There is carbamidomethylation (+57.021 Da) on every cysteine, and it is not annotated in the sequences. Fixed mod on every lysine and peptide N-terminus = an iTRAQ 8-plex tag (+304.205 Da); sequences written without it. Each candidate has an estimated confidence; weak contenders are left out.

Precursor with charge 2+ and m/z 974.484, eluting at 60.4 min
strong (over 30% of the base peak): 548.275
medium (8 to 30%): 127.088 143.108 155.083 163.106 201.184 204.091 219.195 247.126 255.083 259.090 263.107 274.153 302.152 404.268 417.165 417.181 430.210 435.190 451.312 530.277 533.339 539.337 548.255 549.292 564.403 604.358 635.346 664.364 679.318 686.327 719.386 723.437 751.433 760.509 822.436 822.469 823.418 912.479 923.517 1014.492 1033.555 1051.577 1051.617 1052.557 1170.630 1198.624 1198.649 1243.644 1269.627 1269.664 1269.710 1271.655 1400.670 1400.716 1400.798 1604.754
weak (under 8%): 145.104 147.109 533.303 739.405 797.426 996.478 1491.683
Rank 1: VEAFATQFAMPGFDI, probability 0.99
Elemental formula: C84[13C]7H134N19[15N]O25S
Monoisotopic mass: 1946.9755 Da
Bonds covered: 10 of 14
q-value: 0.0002
Order not fixed by the main ion series: V1-E2, P11-F13, D14-I15
Fragment assignments: 247.126 = y2, 548.275 = y5, 679.318 = y6, 533.339 = b2, 604.358 = b3, 751.433 = b4, 822.469 = b5, 923.517 = b6, 1051.577 = b7, 1198.649 = b8, 1269.664 = b9, 1400.716 = b10, 530.277 = y5-H2O, 1033.555 = b7-H2O, 723.437 = a4, 302.152 = internal PGF, 417.181 = internal PGFD

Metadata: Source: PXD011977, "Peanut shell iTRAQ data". The sample material stems from Arachis hypogaea. Proteolytic enzyme: trypsin. What were the spectra measured on? TripleTOF 5600.